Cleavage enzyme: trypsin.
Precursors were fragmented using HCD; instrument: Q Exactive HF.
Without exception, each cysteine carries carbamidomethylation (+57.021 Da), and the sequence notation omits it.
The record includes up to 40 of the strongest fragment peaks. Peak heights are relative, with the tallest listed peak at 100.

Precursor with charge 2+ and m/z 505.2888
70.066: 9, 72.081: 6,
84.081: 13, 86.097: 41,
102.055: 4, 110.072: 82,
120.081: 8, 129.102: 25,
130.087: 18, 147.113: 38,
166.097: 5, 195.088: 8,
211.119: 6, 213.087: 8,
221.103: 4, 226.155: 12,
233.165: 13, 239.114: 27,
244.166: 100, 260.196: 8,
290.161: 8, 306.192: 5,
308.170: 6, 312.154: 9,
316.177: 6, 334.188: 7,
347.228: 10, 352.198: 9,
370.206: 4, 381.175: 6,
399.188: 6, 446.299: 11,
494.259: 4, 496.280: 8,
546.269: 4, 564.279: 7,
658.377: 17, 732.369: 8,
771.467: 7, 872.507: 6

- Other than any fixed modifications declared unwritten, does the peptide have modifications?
  No, none to report.

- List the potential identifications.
  #1 HTIPDVSIK: firm, 99%

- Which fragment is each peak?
  110.072 → imm(H)
86.097 → imm(L/I)
147.113 → y1
239.114 → b2
129.102 → y1-H2O
130.087 → y1-NH3
658.377 → y6
84.081 → imm(K-NH3)
446.299 → y4
347.228 → y3
352.198 → b3
70.066 → imm(P)
312.154 → int. PDV
732.369 → b7-H2O
213.087 → int. PD
496.280 → precursor-H2O++
260.196 → y2
771.467 → y7
564.279 → b5
334.188 → b3-H2O
872.507 → y8
211.119 → a2
399.188 → int. PDVS
72.081 → imm(V)
221.103 → b2-H2O
546.269 → b5-H2O